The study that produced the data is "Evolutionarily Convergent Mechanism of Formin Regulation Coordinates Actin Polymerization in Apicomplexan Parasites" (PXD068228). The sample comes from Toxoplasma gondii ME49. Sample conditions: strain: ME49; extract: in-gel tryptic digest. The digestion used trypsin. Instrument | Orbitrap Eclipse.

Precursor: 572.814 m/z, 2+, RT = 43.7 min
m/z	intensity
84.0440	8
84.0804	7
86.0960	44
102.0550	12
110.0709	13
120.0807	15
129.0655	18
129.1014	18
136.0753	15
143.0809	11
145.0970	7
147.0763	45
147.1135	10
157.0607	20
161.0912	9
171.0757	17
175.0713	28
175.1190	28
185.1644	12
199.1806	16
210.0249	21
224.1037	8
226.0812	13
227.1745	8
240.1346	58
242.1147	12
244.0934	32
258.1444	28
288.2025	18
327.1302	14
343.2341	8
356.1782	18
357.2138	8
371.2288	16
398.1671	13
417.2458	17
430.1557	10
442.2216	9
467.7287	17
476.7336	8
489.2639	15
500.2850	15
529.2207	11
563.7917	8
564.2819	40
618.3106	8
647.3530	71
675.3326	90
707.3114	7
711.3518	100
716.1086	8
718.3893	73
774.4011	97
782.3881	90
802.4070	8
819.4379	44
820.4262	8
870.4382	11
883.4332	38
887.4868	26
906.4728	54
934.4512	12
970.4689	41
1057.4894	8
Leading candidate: GSLLVGEDQVK
Probability correct: 0.99
Elemental formula: C49H85N13O18
Calculated monoisotopic mass: 1143.6136 Da
Matched intensity: 29%
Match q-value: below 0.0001
Protein match: AP2 domain transcription factor AP2VIIb-3 (AP2VIIB3, S8GBD9)
Location: 1367-1377
Residues whose order the peaks leave open: G1-L3, D8-V10
Peak annotations: y1+ 147.1135, y4+ 489.2639, y5+ 618.3106, y6+ 675.3326, y7+ 774.4011, y8+ 887.4868, b3+ 258.1444, b4+ 371.2288, y1-H2O+ 129.1014, y3-NH3+ 357.2138, b3-H2O+ 240.1346, a4+ 343.2341, internal-GEDQ 430.1557, imm E-H2O 84.0440, imm K-NH3 84.0804, imm L/I 86.0960, imm E 102.0550
Likely interfering peptide: SSSATYMELR/2 at m/z 572.77, with b2+ 175.0713, y1+ 175.1190, y2+ 288.2025, y3+ 417.2458, y5+ 711.3518, y7+ 883.4332, y8+ 970.4689